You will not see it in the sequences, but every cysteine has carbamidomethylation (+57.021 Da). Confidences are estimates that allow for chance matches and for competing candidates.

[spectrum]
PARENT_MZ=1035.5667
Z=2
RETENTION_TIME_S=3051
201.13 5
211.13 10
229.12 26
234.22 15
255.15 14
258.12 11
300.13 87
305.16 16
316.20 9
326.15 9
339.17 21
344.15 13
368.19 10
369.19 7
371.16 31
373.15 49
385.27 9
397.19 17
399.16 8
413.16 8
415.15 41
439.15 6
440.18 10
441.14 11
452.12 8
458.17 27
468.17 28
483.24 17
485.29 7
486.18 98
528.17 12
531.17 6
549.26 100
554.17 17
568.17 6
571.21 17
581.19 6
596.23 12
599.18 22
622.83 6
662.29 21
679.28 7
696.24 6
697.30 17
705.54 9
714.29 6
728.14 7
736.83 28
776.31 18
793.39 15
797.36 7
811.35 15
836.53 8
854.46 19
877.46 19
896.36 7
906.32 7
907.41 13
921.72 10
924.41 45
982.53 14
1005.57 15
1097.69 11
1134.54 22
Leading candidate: IDAVFDALQDKGPEIIVAR, near certain, 99%
PTMs: none
Molecular formula: C93H152N24O29
Calculated mass: 2069.1157 Da
Backbone bonds with an ion: 10 of 18
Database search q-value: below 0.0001
Taxon: Bacillus subtilis
Order not shown by the fragments: I1-D2, F5-D6, A7-Q9, P13-E14, I16-R19
Peak identities:
201.13: a2
211.13: b2-H2O
229.12: b2
300.13: b3
371.16: a4
399.16: b4
440.18: y4-H2O
458.17: y4
528.17: b5-H2O
549.26: y10^2
571.21: y5
705.54: y13^2
714.29: b7-H2O
797.36: y7
836.53: y15^2 or y8-H2O
854.46: y8
921.72: y17^2
982.53: y9
1097.69: y10

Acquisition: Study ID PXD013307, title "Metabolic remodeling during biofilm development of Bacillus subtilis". Sample origin: Bacillus subtilis subsp. subtilis NCIB 3610 = ATCC 6051 = DSM 10. Sample details: strain: NCIB 3610; material: pellicle biofilm cells; time: 28 h. The enzyme used for digestion was trypsin. How were the ions fragmented? By HCD. Fragment tolerance: 0.5 m/z.